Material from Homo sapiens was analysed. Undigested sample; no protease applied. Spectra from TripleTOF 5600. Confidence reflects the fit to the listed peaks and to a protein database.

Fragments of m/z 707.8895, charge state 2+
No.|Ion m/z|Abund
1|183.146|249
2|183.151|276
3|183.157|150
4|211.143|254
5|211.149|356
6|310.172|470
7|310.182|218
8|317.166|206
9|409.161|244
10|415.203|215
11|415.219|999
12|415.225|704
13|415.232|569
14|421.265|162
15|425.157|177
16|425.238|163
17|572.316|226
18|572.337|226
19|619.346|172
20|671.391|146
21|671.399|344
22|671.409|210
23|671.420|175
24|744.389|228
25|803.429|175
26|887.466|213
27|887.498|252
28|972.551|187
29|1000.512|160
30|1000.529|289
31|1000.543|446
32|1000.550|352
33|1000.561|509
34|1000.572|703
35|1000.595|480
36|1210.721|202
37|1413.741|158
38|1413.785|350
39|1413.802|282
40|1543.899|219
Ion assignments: y4 = 415.219, y7 +TDI = 744.389, b3 +MKG = 317.166, b6 +IAA = 572.316, b7 +V = 671.391, b9 +TD = 887.466, b10 +I = 1000.550, a10 = 972.551
Peptide candidates:
1) MKGIAAVTDIPLGE (good)
Mods: none
Elemental formula: C62H107N15O20S
Monoisotopic mass: 1413.7538 Da
Mass error: +7.6 ppm
Intensity explained: 21%
Bonds covered: 5 of 13
Source protein: Acid ceramidase (ASAH1, Q13510)
Measured neutral mass: 1413.764 Da